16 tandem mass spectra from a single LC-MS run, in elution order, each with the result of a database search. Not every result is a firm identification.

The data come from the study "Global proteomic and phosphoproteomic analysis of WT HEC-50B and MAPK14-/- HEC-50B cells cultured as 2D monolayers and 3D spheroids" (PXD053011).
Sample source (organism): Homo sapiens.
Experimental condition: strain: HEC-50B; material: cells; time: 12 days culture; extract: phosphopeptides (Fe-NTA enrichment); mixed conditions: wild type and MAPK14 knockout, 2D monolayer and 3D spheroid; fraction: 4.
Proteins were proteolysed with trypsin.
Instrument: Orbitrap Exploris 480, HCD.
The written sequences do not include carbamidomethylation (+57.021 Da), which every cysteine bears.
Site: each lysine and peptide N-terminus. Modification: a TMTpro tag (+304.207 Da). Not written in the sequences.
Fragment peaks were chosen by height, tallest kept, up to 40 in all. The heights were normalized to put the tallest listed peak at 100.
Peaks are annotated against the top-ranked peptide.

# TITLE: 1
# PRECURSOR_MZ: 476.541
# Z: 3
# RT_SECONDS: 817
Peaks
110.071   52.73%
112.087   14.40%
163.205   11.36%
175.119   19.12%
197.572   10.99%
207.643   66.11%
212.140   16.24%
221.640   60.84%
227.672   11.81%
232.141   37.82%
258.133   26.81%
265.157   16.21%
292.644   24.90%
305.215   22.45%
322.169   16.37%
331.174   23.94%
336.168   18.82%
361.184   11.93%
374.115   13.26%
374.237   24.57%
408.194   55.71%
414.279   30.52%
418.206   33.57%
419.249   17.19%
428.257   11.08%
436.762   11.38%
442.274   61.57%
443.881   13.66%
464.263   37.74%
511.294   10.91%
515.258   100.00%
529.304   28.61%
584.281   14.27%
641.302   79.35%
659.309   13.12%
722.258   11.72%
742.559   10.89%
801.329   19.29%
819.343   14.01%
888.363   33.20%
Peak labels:
mz,ion
110.071,immonium H
112.087,immonium R-NH3
175.119,y1
221.640,b1++
232.141,y2
258.133,y5++
265.157,b2++
292.644,y6-H3PO4++
305.215,intact tag
336.168,b3-H2O++
361.184,y3
408.194,b5-H3PO4++
414.279,a1
418.206,y4
442.274,b1
443.881,prec-H3PO4+++
511.294,b2-H2O
515.258,y5
529.304,b2
584.281,y6-H3PO4
641.302,y7-H3PO4
722.258,y7-NH3
801.329,y8-H3PO4
888.363,y9-H3PO4
Plausible peptides:
1) HSCGS[Phospho]PGEGR (confidence 0.99)

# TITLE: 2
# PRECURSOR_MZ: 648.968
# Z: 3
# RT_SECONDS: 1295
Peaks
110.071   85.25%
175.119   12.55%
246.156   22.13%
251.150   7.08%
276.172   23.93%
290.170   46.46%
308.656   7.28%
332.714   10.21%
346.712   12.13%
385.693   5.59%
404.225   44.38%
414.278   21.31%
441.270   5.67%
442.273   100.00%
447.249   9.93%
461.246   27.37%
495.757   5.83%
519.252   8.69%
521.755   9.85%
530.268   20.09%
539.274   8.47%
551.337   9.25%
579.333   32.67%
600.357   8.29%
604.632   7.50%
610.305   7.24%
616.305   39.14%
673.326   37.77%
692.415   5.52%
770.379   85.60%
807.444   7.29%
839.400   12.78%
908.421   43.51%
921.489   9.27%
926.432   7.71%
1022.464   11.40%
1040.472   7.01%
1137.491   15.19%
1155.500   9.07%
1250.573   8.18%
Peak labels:
mz,ion
110.071,immonium H
175.119,y1
246.156,y2
251.150,internal HL
290.170,b2++
308.656,y6++
346.712,b3++
385.693,y8++
404.225,b4++
414.278,a1
442.273,b1
461.246,b5++
495.757,b6-H2O++
519.252,y5
539.274,b7-H3PO4++
551.337,a2
579.333,b2
616.305,y6
673.326,y7
692.415,b3
770.379,y8
807.444,b4
839.400,y9-H3PO4
921.489,b5
926.432,y10-H3PO4
1040.472,y11-H3PO4
1155.500,y12-H3PO4
Plausible peptides:
1) HHLDNSS[Phospho]PGPGSEAR (confidence 0.75)
2) HHLDNS[Phospho]SPGPGSEAR (confidence 0.20)
The peaks do not settle the modification site.

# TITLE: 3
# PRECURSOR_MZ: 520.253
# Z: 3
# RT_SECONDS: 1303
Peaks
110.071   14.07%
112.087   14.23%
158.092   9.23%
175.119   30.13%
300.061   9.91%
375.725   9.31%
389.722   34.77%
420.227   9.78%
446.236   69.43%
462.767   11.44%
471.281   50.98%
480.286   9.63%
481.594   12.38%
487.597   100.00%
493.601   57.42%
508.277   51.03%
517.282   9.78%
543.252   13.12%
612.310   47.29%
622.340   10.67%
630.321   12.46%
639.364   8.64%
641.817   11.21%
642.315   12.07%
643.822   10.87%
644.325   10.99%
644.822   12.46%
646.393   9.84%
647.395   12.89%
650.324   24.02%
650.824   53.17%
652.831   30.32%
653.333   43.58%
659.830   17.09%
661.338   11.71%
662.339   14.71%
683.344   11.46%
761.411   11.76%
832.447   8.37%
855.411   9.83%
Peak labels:
mz,ion
112.087,immonium R-NH3
158.092,y1-NH3
175.119,y1
389.722,b4++
420.227,y8-H3PO4++
446.236,y4
487.597,prec-H3PO4+++
508.277,b7-H3PO4++
612.310,y6-H3PO4
622.340,b3
683.344,y7-H3PO4
761.411,b4-NH3
832.447,b5-NH3
Plausible peptides:
1) TSERAPS[Phospho]PSSR (confidence 0.90)

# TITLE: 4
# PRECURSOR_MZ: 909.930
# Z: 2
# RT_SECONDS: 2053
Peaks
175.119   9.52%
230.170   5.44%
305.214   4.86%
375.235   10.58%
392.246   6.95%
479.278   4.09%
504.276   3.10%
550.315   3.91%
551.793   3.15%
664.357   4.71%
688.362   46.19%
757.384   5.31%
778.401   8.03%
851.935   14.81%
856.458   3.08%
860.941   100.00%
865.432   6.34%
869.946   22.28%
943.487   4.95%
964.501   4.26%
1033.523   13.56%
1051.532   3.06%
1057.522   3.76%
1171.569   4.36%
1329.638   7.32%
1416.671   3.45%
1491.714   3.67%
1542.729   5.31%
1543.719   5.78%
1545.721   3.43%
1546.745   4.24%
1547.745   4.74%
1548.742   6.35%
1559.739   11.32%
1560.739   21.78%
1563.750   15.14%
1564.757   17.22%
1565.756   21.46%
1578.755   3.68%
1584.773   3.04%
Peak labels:
mz,ion
175.119,y1
305.214,intact tag
375.235,y3
392.246,b1
479.278,b2
504.276,y4
550.315,b3
664.357,b4
688.362,y6
757.384,y7-H3PO4
778.401,b5
856.458,y8-H3PO4
860.941,prec-H3PO4++
865.432,b6
943.487,y9-H3PO4
964.501,b7
1033.523,b8-H3PO4
1057.522,y10-H3PO4
1171.569,y11-H3PO4
1329.638,y13-H3PO4
Plausible peptides:
1) SSANNSVS[Phospho]PSESLR (confidence 0.95)

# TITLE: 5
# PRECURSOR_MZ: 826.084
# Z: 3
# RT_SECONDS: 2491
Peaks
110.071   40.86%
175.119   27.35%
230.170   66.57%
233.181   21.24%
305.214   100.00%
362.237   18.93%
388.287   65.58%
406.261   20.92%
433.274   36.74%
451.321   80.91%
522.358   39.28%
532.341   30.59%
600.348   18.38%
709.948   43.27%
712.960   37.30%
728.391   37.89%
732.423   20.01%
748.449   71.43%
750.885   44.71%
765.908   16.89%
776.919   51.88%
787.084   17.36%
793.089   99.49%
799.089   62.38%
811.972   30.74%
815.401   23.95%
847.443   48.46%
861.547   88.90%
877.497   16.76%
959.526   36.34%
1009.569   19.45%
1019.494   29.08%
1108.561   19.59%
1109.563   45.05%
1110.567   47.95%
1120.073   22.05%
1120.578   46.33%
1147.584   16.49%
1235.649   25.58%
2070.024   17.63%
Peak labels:
mz,ion
305.214,intact tag
362.237,b1
433.274,b2
451.321,y1
522.358,y2
532.341,b3
732.423,b5
748.449,y4
750.885,b12-H3PO4++
765.908,y11-H3PO4++
793.089,prec-H3PO4+++
815.401,b13-H3PO4++
847.443,b6
877.497,y5
1019.494,b8
Plausible peptides:
1) GAVAEDGDELRT[Phospho]EPEAK picked at isotope +1 (confidence 0.99)

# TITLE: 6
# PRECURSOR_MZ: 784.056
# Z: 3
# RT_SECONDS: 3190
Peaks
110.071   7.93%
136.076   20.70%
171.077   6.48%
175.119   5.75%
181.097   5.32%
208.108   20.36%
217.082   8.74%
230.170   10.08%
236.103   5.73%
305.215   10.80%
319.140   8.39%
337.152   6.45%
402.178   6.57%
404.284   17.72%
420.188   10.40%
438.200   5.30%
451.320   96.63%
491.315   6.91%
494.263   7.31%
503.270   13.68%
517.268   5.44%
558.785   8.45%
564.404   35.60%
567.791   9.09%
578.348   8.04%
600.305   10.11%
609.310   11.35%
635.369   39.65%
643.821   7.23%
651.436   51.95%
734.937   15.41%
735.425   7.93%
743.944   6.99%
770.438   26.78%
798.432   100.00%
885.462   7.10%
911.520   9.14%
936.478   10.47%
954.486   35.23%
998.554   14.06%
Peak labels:
mz,ion
136.076,immonium Y
217.082,internal SE
305.215,intact tag
404.284,b1
451.320,y1
491.315,b2
564.404,y2
578.348,b3
635.369,b4
651.436,y3
770.438,a5
798.432,b5
885.462,b6
911.520,y5
954.486,b7-H3PO4
998.554,y6
Plausible peptides:
1) VSSGYSS[Phospho]PTTSEMSIK picked at isotope +1 (confidence 0.95)

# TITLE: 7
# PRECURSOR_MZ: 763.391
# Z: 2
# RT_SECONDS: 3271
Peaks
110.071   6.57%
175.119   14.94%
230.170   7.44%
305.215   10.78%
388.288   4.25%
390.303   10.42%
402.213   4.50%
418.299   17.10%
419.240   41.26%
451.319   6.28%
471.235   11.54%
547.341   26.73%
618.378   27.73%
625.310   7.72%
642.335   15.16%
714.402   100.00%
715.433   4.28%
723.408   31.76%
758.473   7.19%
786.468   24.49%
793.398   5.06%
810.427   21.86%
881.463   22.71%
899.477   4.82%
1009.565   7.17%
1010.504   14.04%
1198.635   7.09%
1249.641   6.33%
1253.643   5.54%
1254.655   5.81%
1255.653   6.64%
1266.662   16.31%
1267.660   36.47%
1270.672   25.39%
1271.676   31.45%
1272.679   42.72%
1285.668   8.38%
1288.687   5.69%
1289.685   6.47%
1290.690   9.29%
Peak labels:
mz,ion
175.119,y1
305.215,intact tag
390.303,a1
402.213,y3-NH3
418.299,b1
419.240,y3
547.341,b2
618.378,b3
642.335,y6-H3PO4
714.402,prec-H3PO4++
715.433,b4
758.473,a5
786.468,b5
810.427,y8-H3PO4
881.463,y9-H3PO4
1009.565,b8-H3PO4
1010.504,y10-H3PO4
Plausible peptides:
1) LEAPAPGS[Phospho]PFR (confidence 0.99)

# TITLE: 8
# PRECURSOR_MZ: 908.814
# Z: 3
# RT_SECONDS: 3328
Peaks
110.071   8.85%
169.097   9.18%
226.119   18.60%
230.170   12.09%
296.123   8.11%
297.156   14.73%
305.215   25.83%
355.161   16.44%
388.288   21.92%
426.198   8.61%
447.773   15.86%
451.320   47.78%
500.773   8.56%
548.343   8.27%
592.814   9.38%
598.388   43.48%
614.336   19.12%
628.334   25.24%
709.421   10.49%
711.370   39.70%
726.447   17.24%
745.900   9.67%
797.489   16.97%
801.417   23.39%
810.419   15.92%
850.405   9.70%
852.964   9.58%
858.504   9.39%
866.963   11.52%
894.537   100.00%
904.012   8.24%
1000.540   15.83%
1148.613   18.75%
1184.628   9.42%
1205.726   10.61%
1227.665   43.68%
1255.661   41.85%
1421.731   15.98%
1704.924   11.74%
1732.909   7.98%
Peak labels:
mz,ion
169.097,internal AP
297.156,internal PAQ
305.215,intact tag
447.773,y5++
451.320,y1
500.773,b6++
548.343,b2
592.814,b8++
598.388,y2
628.334,b9++
709.421,y3-NH3
711.370,b11-H3PO4++
726.447,y3
797.489,y4
810.419,b13-H3PO4++
850.405,b13-H2O++
866.963,b14-H3PO4++
894.537,y5
1000.540,b6
1184.628,b8
1205.726,y8
1227.665,a9
1255.661,b9
1421.731,b11-H3PO4
1732.909,b14-H3PO4
Plausible peptides:
1) SRPPEEPSAPS[Phospho]PTLPAQFK (confidence 0.99)

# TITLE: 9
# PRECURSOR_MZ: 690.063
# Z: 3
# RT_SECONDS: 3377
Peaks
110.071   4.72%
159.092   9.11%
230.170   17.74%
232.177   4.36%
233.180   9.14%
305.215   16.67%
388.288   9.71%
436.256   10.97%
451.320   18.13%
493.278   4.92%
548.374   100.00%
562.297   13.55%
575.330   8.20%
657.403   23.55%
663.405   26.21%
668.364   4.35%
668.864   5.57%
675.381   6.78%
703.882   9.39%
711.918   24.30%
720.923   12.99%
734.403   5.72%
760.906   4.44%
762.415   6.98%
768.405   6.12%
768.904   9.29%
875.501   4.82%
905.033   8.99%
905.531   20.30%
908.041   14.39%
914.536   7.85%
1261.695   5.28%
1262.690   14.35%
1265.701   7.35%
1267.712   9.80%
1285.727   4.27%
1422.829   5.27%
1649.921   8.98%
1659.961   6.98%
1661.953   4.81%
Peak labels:
mz,ion
305.215,intact tag
436.256,b1
451.320,y1
493.278,b2
548.374,y2
562.297,b3-H3PO4
657.403,prec-H3PO4+++
663.405,y3
675.381,b4-H3PO4
711.918,b8-H3PO4++
760.906,b8++
762.415,b5-H3PO4
875.501,b6-H3PO4
1422.829,b8-H3PO4
Plausible peptides:
1) MGS[Phospho]LSIKDPK (confidence 0.90)
2) MGSLS[Phospho]IKDPK (confidence 0.10)
The peaks do not settle the modification site.

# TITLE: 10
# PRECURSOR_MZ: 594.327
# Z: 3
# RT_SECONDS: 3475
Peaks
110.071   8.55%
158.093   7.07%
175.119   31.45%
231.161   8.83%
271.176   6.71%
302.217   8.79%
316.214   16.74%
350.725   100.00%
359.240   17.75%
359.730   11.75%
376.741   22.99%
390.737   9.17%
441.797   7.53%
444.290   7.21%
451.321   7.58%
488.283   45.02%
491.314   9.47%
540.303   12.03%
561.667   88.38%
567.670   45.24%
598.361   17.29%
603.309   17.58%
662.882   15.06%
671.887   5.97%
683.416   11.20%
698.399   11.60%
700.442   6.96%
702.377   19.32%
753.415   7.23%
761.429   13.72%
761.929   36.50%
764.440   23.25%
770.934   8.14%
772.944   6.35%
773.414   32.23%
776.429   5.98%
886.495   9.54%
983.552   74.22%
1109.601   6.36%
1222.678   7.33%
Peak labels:
mz,ion
158.093,y1-NH3
175.119,y1
231.161,b1++
271.176,y2-NH3
316.214,b3++
350.725,b4-H3PO4++
359.240,y3
488.283,y4
491.314,b7-H3PO4++
540.303,b7++
561.667,prec-H3PO4+++
598.361,b9-H3PO4++
603.309,y5
662.882,b10-H3PO4++
698.399,b11-H3PO4++
700.442,b4-H3PO4
702.377,y6
773.414,y7
886.495,y8
983.552,y9
1109.601,y11-H3PO4
1222.678,y12-H3PO4
Plausible peptides:
1) RLGS[Phospho]PLAVDEALR (confidence 0.99)

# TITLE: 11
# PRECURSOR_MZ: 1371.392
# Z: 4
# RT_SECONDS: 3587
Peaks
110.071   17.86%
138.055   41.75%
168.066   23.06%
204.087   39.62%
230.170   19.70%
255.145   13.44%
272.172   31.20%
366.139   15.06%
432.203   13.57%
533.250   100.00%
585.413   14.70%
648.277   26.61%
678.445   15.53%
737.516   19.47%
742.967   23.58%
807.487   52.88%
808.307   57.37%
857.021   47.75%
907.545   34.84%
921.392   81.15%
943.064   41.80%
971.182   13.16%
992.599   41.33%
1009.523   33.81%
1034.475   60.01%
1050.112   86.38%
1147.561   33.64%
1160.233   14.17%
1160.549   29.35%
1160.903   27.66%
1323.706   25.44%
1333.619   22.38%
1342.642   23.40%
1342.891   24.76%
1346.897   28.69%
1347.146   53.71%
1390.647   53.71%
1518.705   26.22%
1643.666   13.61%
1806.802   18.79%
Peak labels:
mz,ion
110.071,immonium H
255.145,y2-NH3
272.172,y2
432.203,y3
533.250,y4
585.413,b2++
648.277,y5
678.445,b4++
737.516,b1
742.967,b5++
807.487,b6++
808.307,y6
857.021,b7++
907.545,b8++
921.392,y7
943.064,b9++
992.599,b10++
1034.475,y8
1050.112,b11++
1147.561,y9
1323.706,b16-H3PO4++
1333.619,y11
1390.647,y12
1518.705,y13
1806.802,y15
Plausible peptides:
1) KKGEEEVTAVDGYET[Phospho]DHQDYCEVCQQGGEIILCDTCPR picked at isotope +1 (confidence 0.85)
2) KKGEEEVTAVDGYETDHQDY[Phospho]CEVCQQGGEIILCDTCPR picked at isotope +1 (confidence 0.05)
The peaks do not settle the modification site.

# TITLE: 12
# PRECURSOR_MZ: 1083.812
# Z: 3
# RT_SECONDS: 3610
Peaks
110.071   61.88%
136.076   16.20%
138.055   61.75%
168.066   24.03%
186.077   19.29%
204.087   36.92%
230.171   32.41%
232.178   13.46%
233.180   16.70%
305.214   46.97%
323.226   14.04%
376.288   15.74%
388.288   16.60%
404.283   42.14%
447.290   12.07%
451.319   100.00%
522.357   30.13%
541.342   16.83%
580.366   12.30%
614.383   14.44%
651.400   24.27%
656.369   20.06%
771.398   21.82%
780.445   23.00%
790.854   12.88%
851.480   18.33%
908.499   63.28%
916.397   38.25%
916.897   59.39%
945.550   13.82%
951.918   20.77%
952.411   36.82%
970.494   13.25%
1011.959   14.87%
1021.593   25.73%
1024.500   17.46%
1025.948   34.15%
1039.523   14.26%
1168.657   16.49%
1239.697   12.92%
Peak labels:
mz,ion
110.071,immonium H
136.076,immonium Y
305.214,intact tag
376.288,a1
404.283,b1
451.319,y1
522.357,y2
541.342,b2
651.400,y3
656.369,b3
771.398,b4
780.445,y4
851.480,y5
908.499,y6
916.897,y13-NH3++
970.494,b6
1021.593,y7
1039.523,b7-H3PO4
1168.657,y8
1239.697,y9
Plausible peptides:
1) VHN[Deamidated]DAQS[Phospho]FDY[Phospho]DHDAFLGAEEAK picked at isotope +1 (confidence 0.90)

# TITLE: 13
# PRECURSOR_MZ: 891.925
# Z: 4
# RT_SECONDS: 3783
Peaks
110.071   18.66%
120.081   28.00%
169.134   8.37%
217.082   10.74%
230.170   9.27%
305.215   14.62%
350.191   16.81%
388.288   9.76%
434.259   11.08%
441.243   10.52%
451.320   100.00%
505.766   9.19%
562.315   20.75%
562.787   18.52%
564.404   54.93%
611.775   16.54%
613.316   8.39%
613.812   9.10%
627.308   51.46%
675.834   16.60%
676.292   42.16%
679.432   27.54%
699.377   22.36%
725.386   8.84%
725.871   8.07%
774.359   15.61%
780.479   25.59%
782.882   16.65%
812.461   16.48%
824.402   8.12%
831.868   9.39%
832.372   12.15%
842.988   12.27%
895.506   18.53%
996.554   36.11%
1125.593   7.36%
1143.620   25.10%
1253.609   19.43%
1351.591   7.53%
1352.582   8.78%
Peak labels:
mz,ion
110.071,immonium H
120.081,immonium F
217.082,internal DT
305.215,intact tag
350.191,b3++
434.259,b1
441.243,b5-H3PO4++
451.320,y1
505.766,b6-H3PO4++
562.315,b2
562.787,b7-H3PO4++
564.404,y2
611.775,b7++
627.308,b8-H3PO4++
675.834,b9-H3PO4++
676.292,b8++
679.432,y3
699.377,b3
774.359,b10++
780.479,y4
782.882,b11-H3PO4++
812.461,b4
831.868,b11++
832.372,b11++ isotope
895.506,y5
996.554,y6
1143.620,y7
1253.609,b8-H3PO4
1351.591,b8
Plausible peptides:
1) EQHLS[Phospho]ENEPVDTNSDNNLFTDTDLK picked at isotope +1 (confidence 0.95)

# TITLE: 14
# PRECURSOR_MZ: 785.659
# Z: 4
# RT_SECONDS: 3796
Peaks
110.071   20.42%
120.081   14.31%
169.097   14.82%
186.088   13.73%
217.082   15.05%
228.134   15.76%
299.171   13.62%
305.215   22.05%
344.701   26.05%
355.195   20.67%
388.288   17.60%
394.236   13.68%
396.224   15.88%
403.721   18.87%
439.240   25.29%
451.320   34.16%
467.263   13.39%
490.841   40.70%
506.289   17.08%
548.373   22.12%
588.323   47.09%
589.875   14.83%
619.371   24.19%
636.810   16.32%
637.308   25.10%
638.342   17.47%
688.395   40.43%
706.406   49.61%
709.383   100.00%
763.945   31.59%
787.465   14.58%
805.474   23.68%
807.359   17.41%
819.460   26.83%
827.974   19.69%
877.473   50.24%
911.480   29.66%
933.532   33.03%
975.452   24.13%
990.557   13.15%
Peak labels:
mz,ion
120.081,immonium F
299.171,internal AIN
305.215,intact tag
396.224,internal PAIN
451.320,y1
467.263,internal PAINA
490.841,y3++
589.875,y5-H3PO4++
638.342,b3-H3PO4
709.383,b4-H3PO4
763.945,y9-H3PO4++
807.359,b4
827.974,y10-H3PO4++
877.473,b6-H3PO4
975.452,b6
990.557,b7-H3PO4
Plausible peptides:
1) TYS[Phospho]APAINAIQGGSFES[Phospho]PKK picked at isotope +1 (confidence 0.45)
2) T[Phospho]YSAPAINAIQGGSFES[Phospho]PKK picked at isotope +1 (confidence 0.35)
The peaks do not settle the modification site.

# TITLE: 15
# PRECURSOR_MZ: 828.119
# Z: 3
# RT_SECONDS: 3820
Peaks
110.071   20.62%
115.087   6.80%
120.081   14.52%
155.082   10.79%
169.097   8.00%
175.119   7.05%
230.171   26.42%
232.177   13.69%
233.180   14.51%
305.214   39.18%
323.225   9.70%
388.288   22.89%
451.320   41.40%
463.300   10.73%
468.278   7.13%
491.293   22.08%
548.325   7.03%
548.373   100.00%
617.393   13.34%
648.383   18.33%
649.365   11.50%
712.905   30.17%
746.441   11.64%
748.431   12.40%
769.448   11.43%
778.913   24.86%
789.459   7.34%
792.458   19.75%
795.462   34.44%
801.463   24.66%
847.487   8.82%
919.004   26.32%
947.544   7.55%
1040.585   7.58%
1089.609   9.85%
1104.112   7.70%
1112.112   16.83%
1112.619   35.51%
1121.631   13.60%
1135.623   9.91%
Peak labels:
mz,ion
305.214,intact tag
451.320,y1
463.300,a1
491.293,b1
548.373,y2
617.393,y3-H3PO4
648.383,b6++
649.365,b3
712.905,b7++
746.441,y4-H3PO4
748.431,b4
769.448,b8++
795.462,prec-H3PO4+++
847.487,y5-H3PO4
919.004,b11-H3PO4++
947.544,y12-H3PO4++
1089.609,y7-H3PO4
Plausible peptides:
1) WGTVKDELTES[Phospho]PK (confidence 0.99)

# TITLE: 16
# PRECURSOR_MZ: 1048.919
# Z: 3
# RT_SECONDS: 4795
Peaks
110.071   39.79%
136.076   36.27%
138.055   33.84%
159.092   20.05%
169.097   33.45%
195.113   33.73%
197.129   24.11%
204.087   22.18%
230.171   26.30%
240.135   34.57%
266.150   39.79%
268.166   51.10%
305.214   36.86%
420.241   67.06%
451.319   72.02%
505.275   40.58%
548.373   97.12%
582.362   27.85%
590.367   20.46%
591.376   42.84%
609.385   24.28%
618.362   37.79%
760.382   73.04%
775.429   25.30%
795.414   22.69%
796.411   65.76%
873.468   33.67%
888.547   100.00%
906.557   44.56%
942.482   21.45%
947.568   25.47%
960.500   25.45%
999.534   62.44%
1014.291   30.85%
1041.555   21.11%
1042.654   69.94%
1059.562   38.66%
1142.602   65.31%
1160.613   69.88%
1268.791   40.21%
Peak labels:
mz,ion
240.135,internal APA
266.150,internal PPA
268.166,internal PVA
305.214,intact tag
420.241,b1
451.319,y1
505.275,internal PPAPAA
591.376,y3-H3PO4
760.382,b5
873.468,b6
888.547,y6-H3PO4
942.482,b7-H2O
960.500,b7
1041.555,b8-H2O
1059.562,b8
1142.602,b9-H2O
1160.613,b9
1268.791,y10-H3PO4
Plausible peptides:
1) DPAGDISVTPPAPAALPVALPTVAS[Phospho]K picked at isotope +1 (confidence 0.80)
2) DPAGDISVTPPAPAALPVALPT[Phospho]VASK picked at isotope +1 (confidence 0.10)
The peaks do not settle the modification site.